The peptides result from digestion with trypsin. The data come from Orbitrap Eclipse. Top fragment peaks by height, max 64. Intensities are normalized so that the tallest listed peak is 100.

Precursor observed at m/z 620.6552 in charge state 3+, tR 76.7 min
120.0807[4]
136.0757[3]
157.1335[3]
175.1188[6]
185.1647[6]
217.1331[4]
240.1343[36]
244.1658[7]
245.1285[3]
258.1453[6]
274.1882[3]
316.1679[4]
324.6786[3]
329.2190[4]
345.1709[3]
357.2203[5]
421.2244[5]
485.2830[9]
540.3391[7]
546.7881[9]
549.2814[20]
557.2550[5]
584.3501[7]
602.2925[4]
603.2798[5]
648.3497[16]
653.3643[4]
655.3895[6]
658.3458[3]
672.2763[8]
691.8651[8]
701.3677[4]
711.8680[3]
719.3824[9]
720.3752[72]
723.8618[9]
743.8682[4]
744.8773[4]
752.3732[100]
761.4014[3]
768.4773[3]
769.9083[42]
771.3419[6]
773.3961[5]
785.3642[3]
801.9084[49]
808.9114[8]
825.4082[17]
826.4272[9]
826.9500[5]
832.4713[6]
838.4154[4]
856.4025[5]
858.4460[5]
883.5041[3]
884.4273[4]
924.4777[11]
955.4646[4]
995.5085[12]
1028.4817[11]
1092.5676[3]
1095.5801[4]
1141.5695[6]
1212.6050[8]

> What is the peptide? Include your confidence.
GSLVGMRPDDLAVQM(ox)VR [99%]

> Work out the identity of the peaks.
175.12: y1 +R
274.19: y2 +V
421.22: y3 +M(ox)
549.28: y4 +Q
648.35: y5 +V
324.68: y5++
719.38: y6 +A
832.47: y7 +L
658.35: y11++
723.86: y12++ +M
752.37: y13++ +G
801.91: y14++ +V
858.45: y15++ +L
258.15: b3 +GSL
1028.48: b10
1141.57: b11 +L
1212.61: b12 +A
720.38: b14++ +VQ
485.28: y4-CH4SO
584.35: y5-CH4SO
316.17: y5-NH3++
655.39: y6-CH4SO
768.48: y7-CH4SO
883.50: y8-CH4SO
1095.58: y10-CH4SO
691.87: y12-CH4SO++
743.87: y13-NH3++
769.91: y14-CH4SO++
240.13: b3-H2O
345.17: GMR internal

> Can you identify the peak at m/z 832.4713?
The peak at m/z 832.4713 belongs to y7, i.e. the last 7 residues (LAVQMVR), charge 1+.

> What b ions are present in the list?
b3, b10, b11, b12 and b14.